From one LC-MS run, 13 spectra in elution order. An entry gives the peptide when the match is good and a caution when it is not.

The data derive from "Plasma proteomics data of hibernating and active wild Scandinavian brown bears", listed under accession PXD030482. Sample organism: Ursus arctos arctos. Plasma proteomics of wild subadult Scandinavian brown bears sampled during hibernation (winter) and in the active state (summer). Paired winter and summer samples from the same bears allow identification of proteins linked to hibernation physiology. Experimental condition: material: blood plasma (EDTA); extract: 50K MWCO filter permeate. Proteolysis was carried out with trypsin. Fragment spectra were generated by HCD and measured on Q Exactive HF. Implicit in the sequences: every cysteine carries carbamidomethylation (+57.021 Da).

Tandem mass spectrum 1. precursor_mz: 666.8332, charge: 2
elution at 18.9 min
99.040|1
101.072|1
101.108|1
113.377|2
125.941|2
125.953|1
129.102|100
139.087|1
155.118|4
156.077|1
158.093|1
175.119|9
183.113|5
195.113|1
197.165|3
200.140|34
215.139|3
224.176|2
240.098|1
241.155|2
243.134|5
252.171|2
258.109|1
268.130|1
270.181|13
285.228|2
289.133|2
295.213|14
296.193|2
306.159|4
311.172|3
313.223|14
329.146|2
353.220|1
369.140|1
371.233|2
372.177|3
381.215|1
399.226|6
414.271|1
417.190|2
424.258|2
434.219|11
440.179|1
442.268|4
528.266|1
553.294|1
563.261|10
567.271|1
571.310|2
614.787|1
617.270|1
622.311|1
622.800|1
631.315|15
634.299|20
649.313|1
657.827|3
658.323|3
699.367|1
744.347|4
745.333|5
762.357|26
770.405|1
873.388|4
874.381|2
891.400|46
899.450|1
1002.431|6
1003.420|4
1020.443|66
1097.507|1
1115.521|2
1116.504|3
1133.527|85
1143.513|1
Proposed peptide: AKLEEQAEQMR, 99%
Elemental formula: C54H93N17O20S
Peak labels:
immonium Q	101.072
immonium K	101.108
y1-NH3	158.093
y1	175.119
b2-NH3	183.113
b2	200.140
internal-LE-CO	215.139
internal-EQ-H2O	240.098
internal-LE	243.134
internal-EQ	258.109
a3	285.228
y2-NH3	289.133
b3-H2O	295.213
y2	306.159
b3	313.223
internal-EQA	329.146
internal-LEE	372.177
a4	414.271
y3-NH3	417.190
b4-H2O	424.258
y3	434.219
b4	442.268
b5-H2O	553.294
y4	563.261
y9 2+	567.271
b5	571.310
y5-NH3	617.270
y10-H2O 2+	622.311
y10-NH3 2+	622.800
y10 2+	631.315
y5	634.299
parent-H2O 2+	657.827
parent-NH3 2+	658.323
b6	699.367
y6-H2O	744.347
y6-NH3	745.333
y6	762.357
b7	770.405
y7-H2O	873.388
y7-NH3	874.381
y7	891.400
b8	899.450
y8-H2O	1002.431
y8-NH3	1003.420
y8	1020.443
y9-H2O	1115.521
y9-NH3	1116.504
y9	1133.527

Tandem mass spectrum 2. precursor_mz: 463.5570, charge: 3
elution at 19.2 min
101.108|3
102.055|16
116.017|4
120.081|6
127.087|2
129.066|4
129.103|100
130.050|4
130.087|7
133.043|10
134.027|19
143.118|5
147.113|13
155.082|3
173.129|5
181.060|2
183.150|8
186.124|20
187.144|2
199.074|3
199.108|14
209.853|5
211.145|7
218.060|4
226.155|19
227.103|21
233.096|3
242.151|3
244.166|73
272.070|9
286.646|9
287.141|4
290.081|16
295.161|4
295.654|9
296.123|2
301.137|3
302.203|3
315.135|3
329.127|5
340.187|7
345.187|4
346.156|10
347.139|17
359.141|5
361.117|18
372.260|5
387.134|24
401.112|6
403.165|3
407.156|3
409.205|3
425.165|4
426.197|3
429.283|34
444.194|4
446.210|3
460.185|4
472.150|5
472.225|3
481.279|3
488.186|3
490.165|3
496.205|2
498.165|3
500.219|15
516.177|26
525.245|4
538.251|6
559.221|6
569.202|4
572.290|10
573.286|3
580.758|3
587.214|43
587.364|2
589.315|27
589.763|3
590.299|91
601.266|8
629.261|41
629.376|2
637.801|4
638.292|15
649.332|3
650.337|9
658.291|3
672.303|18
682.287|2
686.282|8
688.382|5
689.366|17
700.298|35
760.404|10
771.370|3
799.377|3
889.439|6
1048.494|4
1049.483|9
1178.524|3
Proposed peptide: none found

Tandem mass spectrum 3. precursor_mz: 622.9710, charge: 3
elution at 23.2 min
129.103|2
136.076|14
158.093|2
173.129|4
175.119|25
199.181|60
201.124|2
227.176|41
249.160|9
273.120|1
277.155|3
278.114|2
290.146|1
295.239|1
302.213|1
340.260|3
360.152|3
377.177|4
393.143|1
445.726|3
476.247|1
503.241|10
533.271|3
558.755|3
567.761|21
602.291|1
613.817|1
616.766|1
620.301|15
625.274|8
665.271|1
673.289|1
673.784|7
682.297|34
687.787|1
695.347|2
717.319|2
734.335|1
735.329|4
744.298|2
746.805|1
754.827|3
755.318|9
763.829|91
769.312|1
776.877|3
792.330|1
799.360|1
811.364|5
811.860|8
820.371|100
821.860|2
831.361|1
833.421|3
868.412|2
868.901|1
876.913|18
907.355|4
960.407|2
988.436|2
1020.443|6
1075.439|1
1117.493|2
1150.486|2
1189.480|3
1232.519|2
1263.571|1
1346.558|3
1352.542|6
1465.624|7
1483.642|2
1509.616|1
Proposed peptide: no reliable match

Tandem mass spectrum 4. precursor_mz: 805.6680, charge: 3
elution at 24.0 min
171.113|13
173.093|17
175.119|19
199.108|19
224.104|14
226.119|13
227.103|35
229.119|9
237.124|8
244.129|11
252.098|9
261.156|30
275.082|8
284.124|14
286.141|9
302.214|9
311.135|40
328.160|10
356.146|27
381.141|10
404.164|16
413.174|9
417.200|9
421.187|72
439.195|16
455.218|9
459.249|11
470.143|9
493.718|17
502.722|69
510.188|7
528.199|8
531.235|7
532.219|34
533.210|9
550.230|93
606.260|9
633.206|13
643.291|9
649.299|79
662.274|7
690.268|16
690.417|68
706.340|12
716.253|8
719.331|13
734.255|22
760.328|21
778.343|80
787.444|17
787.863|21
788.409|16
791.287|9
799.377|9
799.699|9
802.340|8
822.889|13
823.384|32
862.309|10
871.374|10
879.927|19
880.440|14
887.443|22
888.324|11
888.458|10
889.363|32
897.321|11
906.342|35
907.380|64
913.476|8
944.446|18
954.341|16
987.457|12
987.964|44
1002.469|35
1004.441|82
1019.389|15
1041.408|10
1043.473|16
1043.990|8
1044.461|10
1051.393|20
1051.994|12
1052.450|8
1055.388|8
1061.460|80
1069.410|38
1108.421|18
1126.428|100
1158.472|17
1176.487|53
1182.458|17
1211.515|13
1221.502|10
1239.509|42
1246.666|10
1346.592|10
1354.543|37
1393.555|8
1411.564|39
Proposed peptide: ATYGCHDTYGLDGPEEVECNK, 99%
Elemental formula: C100H147N27O39S2
Peak labels:
internal-GL	171.113
b2	173.093
internal-PE-CO	199.108
internal-PE	227.103
internal-LD	229.119
y2-NH3	244.129
y2	261.156
internal-CN	275.082
internal-GPE	284.124
internal-GLD	286.141
internal-PEE	356.146
y3-NH3	404.164
y3	421.187
internal-PEEV	455.218
internal-GCHD	470.143
y8-H2O 2+	493.718
y8 2+	502.722
y9 2+	531.235
y4-H2O	532.219
y4-NH3	533.210
y4	550.230
y5	649.299
a6	662.274
b6	690.268
y6-H2O	760.328
y6	778.343
b8	906.342
y7	907.380
y8	1004.441
a9	1041.408
b9-H2O	1051.393
y9	1061.460
b9	1069.410
b10-H2O	1108.421
b10	1126.428
y10-H2O	1158.472
y10	1176.487
a11	1211.515
b11-H2O	1221.502
b11	1239.509
y12	1346.592
b12	1354.543
b13-H2O	1393.555
b13	1411.564

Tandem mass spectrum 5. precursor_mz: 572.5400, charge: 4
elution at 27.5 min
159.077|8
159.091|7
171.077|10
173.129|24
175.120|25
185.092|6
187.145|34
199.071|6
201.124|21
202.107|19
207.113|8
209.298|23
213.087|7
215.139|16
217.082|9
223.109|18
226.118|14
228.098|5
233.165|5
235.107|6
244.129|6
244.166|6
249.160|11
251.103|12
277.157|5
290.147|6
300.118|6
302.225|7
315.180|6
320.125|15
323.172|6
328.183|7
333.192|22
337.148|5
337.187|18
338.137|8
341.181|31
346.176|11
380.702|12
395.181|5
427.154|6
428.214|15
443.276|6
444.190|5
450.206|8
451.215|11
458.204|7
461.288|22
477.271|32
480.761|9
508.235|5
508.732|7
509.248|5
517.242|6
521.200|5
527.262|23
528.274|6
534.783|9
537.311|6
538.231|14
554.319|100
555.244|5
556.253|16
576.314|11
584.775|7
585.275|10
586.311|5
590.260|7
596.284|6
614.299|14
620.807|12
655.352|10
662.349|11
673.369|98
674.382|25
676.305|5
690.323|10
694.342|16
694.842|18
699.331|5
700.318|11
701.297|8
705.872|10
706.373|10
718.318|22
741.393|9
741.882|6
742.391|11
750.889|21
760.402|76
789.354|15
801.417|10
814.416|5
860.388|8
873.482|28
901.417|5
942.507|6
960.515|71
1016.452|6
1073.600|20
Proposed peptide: QSNNKYAASSYLSLSPDKWK, 99%
Elemental formula: C102H155N27O33
Peak labels:
immonium W	159.091
b2-NH3	199.071
internal-SPD	300.118
y2-H2O	315.180
internal-SSY-H2O	320.125
y5-H2O 2+	328.183
y2	333.192
y5 2+	337.187
internal-SSY	338.137
internal-PDK	341.181
y6 2+	380.702
b7-NH3 2+	395.181
b4-NH3	427.154
internal-SPDK	428.214
y3-H2O	443.276
b4	444.190
y3	461.288
internal-YLSL	477.271
y8 2+	480.761
b10-H2O 2+	517.242
internal-PDKW	527.262
y9 2+	537.311
y4	576.314
y5-H2O	655.352
y11 2+	662.349
y5	673.369
b13-NH3 2+	699.331
y12 2+	705.872
y12 2+ 13C	706.373
b6-NH3	718.318
y13 2+	741.393
y6-H2O	742.391
y6	760.402
b7-NH3	789.354
b8-NH3	860.388
y7	873.482
y8-H2O	942.507
y8	960.515
y9	1073.600

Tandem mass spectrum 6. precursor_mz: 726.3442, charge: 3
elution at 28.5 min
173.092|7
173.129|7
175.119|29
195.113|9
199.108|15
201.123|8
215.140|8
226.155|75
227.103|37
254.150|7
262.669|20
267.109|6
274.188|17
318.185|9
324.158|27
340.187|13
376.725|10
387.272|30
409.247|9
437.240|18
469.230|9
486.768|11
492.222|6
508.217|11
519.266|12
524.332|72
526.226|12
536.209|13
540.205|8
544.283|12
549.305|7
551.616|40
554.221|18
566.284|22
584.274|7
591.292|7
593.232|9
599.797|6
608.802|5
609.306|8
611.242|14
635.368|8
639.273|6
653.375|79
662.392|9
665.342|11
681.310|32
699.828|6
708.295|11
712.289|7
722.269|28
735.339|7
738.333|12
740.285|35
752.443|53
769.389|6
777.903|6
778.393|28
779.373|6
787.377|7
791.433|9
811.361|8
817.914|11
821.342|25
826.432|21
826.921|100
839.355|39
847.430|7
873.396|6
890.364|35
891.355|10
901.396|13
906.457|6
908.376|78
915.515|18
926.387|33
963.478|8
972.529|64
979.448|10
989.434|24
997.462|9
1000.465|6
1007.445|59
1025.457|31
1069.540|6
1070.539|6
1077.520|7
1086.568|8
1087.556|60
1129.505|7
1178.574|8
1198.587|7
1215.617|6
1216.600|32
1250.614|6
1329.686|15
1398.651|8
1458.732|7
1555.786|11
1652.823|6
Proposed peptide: LSFSCLAGYTTETGKQEER, 90%
Elemental formula: C92H145N25O34S
Source protein: Coagulation factor XIII B chain (F13B, A0A384BMF3)
Peak labels:
a2	173.129
y1	175.119
b2	201.123
y12 2+	699.828
y13 2+	735.339
b7	779.373
y7	847.430
y9	1077.520
y10	1178.574
y12	1398.651

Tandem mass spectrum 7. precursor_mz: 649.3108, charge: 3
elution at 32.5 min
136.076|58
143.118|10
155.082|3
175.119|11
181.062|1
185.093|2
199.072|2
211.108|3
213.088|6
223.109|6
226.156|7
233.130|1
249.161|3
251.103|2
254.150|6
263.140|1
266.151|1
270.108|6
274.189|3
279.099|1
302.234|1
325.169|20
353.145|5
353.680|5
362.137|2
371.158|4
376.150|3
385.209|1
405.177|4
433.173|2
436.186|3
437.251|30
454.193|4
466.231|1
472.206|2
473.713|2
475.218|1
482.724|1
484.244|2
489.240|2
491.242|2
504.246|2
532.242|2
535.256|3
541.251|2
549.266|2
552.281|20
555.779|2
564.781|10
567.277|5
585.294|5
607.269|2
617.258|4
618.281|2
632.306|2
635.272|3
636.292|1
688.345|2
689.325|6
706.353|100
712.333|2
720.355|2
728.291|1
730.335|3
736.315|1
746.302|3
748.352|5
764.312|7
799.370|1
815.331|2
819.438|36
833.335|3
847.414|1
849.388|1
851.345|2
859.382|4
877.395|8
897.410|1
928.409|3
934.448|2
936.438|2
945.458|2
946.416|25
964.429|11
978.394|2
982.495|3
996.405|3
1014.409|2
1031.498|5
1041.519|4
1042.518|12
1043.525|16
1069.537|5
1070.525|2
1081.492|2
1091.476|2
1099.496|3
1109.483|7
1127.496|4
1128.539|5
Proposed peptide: LPDGTTYESYLGPDYVR, 99%
Elemental formula: C88H128N20O30
Peak labels:
immonium Y	136.076
internal-GP	155.082
y1	175.119
internal-PD-CO	185.093
internal-PD	213.088
internal-SY-CO	223.109
internal-SY	251.103
internal-YV	263.140
internal-PDG	270.108
y2	274.189
internal-DY	279.099
y5 2+	325.169
y6 2+	353.680
internal-PDGT	371.158
internal-PDY	376.150
internal-GPDY	433.173
y3	437.251
b5-H2O	466.231
internal-PDGTT	472.206
internal-PDYV	475.218
b5	484.244
y4-NH3	535.256
y4	552.281
b6-H2O	567.277
b6	585.294
y5-NH3	632.306
internal-PDGTTY	635.272
y6-H2O	688.345
y6-NH3	689.325
y6	706.353
a7	720.355
b7-H2O	730.335
b7	748.352
y7	819.438
b8-H2O	859.382
b8	877.395
a9	936.438
b9-H2O	946.416
b9	964.429
y8	982.495
y9	1069.537
a10	1099.496
b10-H2O	1109.483
b10	1127.496

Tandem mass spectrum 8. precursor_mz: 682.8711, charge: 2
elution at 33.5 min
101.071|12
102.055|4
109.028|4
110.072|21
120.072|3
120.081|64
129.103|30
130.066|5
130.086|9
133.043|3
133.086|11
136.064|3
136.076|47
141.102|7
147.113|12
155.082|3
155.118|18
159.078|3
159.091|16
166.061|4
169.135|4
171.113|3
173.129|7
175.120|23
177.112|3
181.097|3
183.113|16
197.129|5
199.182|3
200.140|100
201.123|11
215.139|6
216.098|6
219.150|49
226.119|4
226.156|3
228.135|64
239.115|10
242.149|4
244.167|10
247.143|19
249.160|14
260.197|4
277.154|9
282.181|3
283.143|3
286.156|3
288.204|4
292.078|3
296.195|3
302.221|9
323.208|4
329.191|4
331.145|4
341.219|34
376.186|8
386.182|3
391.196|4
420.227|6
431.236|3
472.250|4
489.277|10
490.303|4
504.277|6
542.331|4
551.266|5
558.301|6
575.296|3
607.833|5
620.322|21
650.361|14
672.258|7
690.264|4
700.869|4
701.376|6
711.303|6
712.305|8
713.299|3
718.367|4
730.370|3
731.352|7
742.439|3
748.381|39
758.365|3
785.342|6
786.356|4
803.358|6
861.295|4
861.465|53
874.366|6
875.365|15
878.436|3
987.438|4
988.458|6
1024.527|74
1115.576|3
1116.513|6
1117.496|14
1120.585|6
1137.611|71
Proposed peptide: no confident match

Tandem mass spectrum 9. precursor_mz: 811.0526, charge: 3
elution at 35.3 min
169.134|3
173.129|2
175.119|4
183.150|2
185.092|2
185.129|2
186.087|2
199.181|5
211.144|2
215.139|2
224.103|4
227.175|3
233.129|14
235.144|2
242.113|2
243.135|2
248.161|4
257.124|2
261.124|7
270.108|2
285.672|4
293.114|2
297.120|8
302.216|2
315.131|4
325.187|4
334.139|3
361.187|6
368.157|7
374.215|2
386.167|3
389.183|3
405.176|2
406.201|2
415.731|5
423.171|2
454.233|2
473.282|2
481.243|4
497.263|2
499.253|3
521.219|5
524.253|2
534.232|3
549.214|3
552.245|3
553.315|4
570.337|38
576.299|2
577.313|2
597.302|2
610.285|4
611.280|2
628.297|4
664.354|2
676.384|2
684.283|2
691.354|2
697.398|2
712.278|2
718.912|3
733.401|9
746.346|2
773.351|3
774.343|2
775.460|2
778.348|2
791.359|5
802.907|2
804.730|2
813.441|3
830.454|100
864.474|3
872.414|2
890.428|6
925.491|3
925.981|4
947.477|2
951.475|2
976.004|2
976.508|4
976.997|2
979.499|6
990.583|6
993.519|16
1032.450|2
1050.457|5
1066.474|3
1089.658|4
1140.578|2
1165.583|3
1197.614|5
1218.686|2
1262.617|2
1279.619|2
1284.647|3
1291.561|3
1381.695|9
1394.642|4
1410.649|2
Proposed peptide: EGQALEYVCPSGFYPYPVQAR, 99%
Elemental formula: C111H159N27O33S
Source protein: Complement factor B (CFB, A0A452SH51)
Peak labels:
y1	175.119
internal-PS	185.092
internal-AL	185.129
internal-GQ	186.087
internal-LE-CO	215.139
internal-PSG-H2O	224.103
internal-YP-CO	233.129
internal-PSG	242.113
internal-LE	243.135
internal-GQA	257.124
internal-YP	261.124
y5 2+	285.672
internal-EY	293.114
b3-H2O	297.120
b3	315.131
internal-PVQ	325.187
b4-H2O	368.157
y3	374.215
b4	386.167
internal-PSGF	389.183
internal-LEY	406.201
y7 2+	415.731
internal-YVC	423.171
y4	473.282
b5-H2O	481.243
y8 2+	497.263
b5	499.253
internal-PSGFY	552.245
y5-NH3	553.315
y5	570.337
b6-H2O	610.285
b6	628.297
y12 2+	691.354
y6	733.401
b7-H2O	773.351
b7	791.359
y7	830.454
b8-H2O	872.414
b8	890.428
y8	993.519
b9-H2O	1032.450
b9	1050.457
y9	1140.578
y10	1197.614
y11	1284.647
b12	1291.561
y12	1381.695
Probably co-isolated: ADFAEVSKVVTDLTK, charge 2, m/z 811.94; its peaks: y2 248.161, b3 334.139, b4 405.176, y7 775.460, y9 990.583, y10 1089.658

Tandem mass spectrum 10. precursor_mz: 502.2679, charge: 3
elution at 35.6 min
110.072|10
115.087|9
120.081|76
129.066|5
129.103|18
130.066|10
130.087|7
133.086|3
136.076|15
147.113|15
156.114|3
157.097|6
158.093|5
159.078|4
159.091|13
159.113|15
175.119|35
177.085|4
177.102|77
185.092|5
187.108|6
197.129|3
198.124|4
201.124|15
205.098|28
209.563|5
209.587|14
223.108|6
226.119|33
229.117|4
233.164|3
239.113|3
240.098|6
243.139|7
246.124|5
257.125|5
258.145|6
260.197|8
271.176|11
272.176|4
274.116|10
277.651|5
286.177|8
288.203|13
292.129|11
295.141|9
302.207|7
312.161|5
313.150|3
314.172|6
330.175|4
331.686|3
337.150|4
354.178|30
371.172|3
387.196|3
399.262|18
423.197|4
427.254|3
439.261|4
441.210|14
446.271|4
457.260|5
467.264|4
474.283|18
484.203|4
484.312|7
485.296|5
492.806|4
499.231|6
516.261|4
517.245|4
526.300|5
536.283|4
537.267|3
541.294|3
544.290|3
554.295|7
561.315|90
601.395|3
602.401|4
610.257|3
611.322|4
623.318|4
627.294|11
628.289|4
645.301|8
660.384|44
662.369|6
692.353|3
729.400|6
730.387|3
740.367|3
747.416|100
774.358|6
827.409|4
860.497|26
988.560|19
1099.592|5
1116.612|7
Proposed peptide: GFSPQQISVSWLR, 99%
Elemental formula: C69H105N19O19
Peak labels:
immonium F	120.081
internal-SP-CO	157.097
y1-NH3	158.093
immonium W	159.091
internal-SV-CO	159.113
y1	175.119
a2	177.102
internal-SP	185.092
internal-SV	187.108
internal-PQ-CO	198.124
internal-IS	201.124
b2	205.098
internal-PQ	226.119
internal-QQ	257.125
y2-NH3	271.176
b3-H2O	274.116
y2	288.203
b3	292.129
internal-SPQ-H2O	295.141
internal-SPQ	313.150
internal-PQQ	354.178
b4-H2O	371.172
internal-SPQQ	441.210
y3-NH3	457.260
internal-PQQI	467.264
y3	474.283
b5-H2O	499.231
b5	517.245
y4-NH3	544.290
internal-PQQIS	554.295
y4	561.315
b6-H2O	627.294
b6	645.301
y5	660.384
y6-H2O	729.400
y6-NH3	730.387
b7-H2O	740.367
y6	747.416
b8-H2O	827.409
y7	860.497
y8	988.560
y9-NH3	1099.592
y9	1116.612

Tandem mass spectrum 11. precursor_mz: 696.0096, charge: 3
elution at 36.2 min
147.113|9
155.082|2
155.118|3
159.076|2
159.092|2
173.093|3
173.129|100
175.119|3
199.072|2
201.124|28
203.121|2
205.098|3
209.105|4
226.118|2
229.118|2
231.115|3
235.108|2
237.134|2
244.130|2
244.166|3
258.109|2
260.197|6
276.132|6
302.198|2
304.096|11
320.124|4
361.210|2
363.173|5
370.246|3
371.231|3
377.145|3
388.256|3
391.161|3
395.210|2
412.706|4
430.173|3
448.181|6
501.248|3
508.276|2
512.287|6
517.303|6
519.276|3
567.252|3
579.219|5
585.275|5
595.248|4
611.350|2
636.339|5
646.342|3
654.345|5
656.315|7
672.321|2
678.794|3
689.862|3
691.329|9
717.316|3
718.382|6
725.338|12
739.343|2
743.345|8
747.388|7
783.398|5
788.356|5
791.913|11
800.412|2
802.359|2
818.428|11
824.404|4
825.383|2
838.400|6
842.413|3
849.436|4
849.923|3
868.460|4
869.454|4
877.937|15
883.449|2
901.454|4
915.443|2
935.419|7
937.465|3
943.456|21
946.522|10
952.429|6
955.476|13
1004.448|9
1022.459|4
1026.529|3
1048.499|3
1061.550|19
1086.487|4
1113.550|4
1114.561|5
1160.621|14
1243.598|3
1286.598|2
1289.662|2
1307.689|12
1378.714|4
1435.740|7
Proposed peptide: ATEEQLKTVMGDFGAFVDK, 90%
Elemental formula: C92H144N22O31S
Peak labels:
y1	147.113
b2-H2O	155.082
b2	173.093
y2-H2O	244.130
y3	361.210
y4	508.276
y6	636.339
b6	672.321
y7	783.398
b7	800.412
b8-H2O	883.449
b8	901.454
y10	1086.487
b10-H2O	1113.550
b10-NH3	1114.561
y12	1286.598
Probably co-isolated: SLYHSEAFSINFGDTEAAK, charge 3, m/z 696.33; its peaks: b2 201.124, b4 501.248, y5 519.276, y7 691.329, b6 717.316, b7 788.356, y8 838.400, b8 935.419, b9 1022.459

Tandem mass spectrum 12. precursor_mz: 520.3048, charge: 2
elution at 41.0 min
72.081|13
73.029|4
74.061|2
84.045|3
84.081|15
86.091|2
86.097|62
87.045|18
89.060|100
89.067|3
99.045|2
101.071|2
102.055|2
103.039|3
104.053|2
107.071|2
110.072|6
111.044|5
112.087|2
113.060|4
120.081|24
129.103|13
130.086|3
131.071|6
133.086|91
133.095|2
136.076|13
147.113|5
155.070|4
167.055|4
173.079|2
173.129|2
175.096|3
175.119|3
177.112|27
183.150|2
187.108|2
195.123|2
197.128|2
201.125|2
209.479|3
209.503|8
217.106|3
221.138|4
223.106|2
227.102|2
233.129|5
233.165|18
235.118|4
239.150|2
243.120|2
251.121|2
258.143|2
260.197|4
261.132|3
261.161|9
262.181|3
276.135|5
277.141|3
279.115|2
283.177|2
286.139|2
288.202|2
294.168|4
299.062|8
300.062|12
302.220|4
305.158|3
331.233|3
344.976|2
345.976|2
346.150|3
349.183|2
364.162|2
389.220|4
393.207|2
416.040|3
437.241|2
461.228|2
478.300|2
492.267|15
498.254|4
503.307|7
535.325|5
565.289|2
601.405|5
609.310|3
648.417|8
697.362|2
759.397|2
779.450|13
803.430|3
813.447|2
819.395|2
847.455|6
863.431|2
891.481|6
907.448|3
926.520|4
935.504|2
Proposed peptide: IFMLGFALK, 99%
Elemental formula: C52H82N10O10S
Source protein: Alpha-1-acid glycoprotein (LOC123788105, A0A452RVK8)
Peak labels:
immonium K-NH3	84.081
immonium L/I	86.097
immonium M	104.053
immonium F	120.081
y1-H2O	129.103
y1-NH3	130.086
y1	147.113
a2	233.165
y2	260.197
b2	261.161
internal-GFA	276.135
y3	331.233
internal-LGFA	389.220
y4	478.300
y5	535.325
y7	779.450
y8	926.520

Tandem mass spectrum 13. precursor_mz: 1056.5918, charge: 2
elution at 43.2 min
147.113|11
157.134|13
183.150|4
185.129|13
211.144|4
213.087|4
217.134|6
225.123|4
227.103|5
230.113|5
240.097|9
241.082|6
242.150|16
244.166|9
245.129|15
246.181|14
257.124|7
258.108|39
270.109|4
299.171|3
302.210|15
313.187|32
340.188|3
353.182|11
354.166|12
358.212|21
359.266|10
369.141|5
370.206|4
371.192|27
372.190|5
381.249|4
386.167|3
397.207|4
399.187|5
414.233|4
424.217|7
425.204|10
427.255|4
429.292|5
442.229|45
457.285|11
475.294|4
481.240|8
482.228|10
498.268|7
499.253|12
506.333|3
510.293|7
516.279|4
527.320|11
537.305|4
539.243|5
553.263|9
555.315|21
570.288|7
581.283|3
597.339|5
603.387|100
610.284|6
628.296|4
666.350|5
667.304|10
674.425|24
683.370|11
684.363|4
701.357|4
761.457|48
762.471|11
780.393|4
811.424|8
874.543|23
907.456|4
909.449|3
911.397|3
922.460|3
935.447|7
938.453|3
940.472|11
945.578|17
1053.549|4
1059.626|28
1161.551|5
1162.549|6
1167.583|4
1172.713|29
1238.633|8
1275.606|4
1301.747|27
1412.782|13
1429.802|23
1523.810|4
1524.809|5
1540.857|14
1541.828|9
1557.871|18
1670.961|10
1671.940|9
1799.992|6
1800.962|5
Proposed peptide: ALQELQQELNALSAPFLVK, 99%
Elemental formula: C96H158N24O29
Peak labels:
y1	147.113
a2	157.134
b2	185.129
internal-PF-CO	217.134
internal-QE-CO	230.113
internal-QE-H2O	240.097
internal-LQ	242.150
internal-PF	245.129
y2	246.181
internal-QQ	257.124
internal-QE	258.108
internal-LNA	299.171
b3	313.187
internal-LQE-H2O	353.182
internal-PFL	358.212
y3	359.266
internal-LQQ	370.206
internal-LQE	371.192
internal-QQE	386.167
a4	414.233
b4-H2O	424.217
b4-NH3	425.204
b4	442.229
internal-PFLV	457.285
internal-QELQ	499.253
y4	506.333
a5	527.320
b5-H2O	537.305
b5	555.315
y5	603.387
b6-NH3	666.350
y6	674.425
b6	683.370
y7	761.457
b7	811.424
y8	874.543
b8-H2O	922.460
b8	940.472
y9	945.578
b9	1053.549
y10	1059.626
y11	1172.713
b11	1238.633
y12	1301.747
y13-NH3	1412.782
y13	1429.802
y14-NH3	1540.857
y14	1557.871
y15	1670.961
y16	1799.992